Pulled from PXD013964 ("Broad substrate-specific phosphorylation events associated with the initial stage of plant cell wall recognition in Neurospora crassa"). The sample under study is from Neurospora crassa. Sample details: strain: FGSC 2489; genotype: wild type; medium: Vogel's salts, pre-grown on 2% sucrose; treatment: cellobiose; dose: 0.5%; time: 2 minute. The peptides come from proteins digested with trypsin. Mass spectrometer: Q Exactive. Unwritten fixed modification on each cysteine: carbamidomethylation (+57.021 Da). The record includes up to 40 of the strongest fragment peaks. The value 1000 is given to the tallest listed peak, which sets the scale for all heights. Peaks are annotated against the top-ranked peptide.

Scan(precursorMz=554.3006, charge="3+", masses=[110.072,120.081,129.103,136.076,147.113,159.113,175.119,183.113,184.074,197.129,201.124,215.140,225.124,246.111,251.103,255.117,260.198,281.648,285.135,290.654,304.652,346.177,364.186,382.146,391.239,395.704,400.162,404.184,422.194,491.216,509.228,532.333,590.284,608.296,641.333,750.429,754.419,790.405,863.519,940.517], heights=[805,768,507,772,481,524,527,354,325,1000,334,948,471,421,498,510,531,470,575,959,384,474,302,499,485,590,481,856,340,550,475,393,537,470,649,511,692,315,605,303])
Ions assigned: 404.18 -> b3-H2O, 110.07 -> immonium H, 136.08 -> immonium Y, 120.08 -> immonium F, 754.42 -> y6, 641.33 -> y5, 395.70 -> b7-H2O^2, 285.14 -> b2, 491.22 -> b4-H2O, 590.28 -> b5-H2O, 260.20 -> y2, 255.12 -> b4^2, 129.10 -> y1-H2O, 382.15 -> internal SYM, 251.10 -> internal SY, 391.24 -> y3, 147.11 -> y1, 509.23 -> b4, 346.18 -> internal LSY-H2O, 608.30 -> b5, 246.11 -> b4-H2O^2, 304.65 -> b5^2, 183.11 -> internal LS-H2O, 422.19 -> b3, 201.12 -> internal LS, 790.41 -> b7-H2O, 940.52 -> y8, 364.19 -> internal LSY
Match: HFHSVLSVLSYMLK
ID confidence: 99%
Modifications: none | Theoretical neutral mass: 1659.8807 Da | Bonds covered: 10 of 13 | Protein match: inositol-3-phosphate synthase (inl, Q1K6Y9) | Residues: 480-493 | Observed mass: 1659.880 Da | Order taken from the database: H1-F2, S7-V8, S10-Y11